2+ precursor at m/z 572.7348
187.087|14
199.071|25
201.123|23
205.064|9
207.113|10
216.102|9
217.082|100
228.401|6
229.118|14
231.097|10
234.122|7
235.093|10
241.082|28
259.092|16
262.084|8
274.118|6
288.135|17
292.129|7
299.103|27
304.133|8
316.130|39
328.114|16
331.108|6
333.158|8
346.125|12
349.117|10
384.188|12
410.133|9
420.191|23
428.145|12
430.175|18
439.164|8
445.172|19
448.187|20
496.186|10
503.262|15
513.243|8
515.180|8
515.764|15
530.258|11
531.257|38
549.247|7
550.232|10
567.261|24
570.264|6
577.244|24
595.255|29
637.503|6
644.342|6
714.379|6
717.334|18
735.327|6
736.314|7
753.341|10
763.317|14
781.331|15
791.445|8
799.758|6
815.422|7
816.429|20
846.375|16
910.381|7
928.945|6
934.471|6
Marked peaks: 235.093 -> y2 +ES, 292.129 -> b3 +FSG, 439.164 -> b4 +M(ox), 496.186 -> b5 +G, 595.255 -> b6 +V, 781.331 -> b7 +W, 910.381 -> b8 +E, 217.082 -> y2-H2O, 346.125 -> y3-H2O, 274.118 -> b3-H2O, 531.257 -> b6-CH4SO, 577.244 -> b6-H2O, 717.334 -> b7-CH4SO, 763.317 -> b7-H2O, 846.375 -> b8-CH4SO, 207.113 -> a2, 567.261 -> a6, 753.341 -> a7, 262.084 -> internal-GM(ox)G, 304.133 -> internal-M(ox)GV, 349.117 -> internal-SGM(ox)G, 445.172 -> internal-WEE
Assignment: FSGM(ox)GVWEES
Estimated probability: 0.99
Not ruled out: none found
Chemical formula: C50H69N11O18S
Calculated monoisotopic mass: 1143.4543 Da
Precursor error: +0.7 ppm
Matched intensity: 43%
Cleavages seen: 6 of 9
From protein: Acetyl-coenzyme A carboxylase carboxyl transferase subunit alpha (accA, Q8KG09)
Species: Chlorobaculum tepidum
Neutral mass: 1143.455 Da
Stretches of unproven order: F1-G3, E9-S10

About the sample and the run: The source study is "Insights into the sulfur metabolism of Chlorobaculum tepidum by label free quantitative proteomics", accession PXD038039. Derived from Chlorobaculum tepidum TLS. Experimental condition: material: extracellular sulfur globules; time: 40 hours post incubation. The protease here was trypsin. Fragmented using HCD.